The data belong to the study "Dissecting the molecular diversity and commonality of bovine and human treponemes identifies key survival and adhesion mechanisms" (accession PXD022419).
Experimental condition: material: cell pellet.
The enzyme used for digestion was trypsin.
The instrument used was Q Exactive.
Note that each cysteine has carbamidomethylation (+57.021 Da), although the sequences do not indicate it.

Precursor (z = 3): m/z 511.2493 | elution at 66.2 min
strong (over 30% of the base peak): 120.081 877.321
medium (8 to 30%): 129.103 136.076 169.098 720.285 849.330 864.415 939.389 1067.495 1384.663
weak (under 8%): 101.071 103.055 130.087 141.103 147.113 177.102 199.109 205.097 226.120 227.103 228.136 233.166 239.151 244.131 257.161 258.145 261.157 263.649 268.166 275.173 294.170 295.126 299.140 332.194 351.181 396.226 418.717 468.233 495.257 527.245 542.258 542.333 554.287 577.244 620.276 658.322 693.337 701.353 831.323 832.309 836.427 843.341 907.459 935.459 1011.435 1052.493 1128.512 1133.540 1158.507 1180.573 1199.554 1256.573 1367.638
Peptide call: FGFIGGMEIPAVQK plus a calcium ion in place of two protons (+37.947 Da), site not determined
Confidence: 0.90
Could also be: none in contention
Measured neutral mass: 1530.726 Da
Labelled peaks: immonium Q at 101.071 | immonium F at 120.081 | y1-H2O+ at 129.103 | y1-NH3+ at 130.087 | int. PA-CO at 141.103 | y1+ at 147.113 | int. PA at 169.098 | a2+ at 177.102 | b2+ at 205.097 | int. VQ at 228.136 | y2-H2O+ at 257.161 | y2-NH3+ at 258.145 | int. PAV at 268.166 | y2+ at 275.173 | int. PAVQ at 396.226 | y5+ at 542.333 | a8+ at 849.330 | b8+ at 877.321 | y10+ at 1067.495 | b11+ at 1158.507 | y11+ at 1180.573 | b13-H2O+ at 1367.638 | y13+ at 1384.663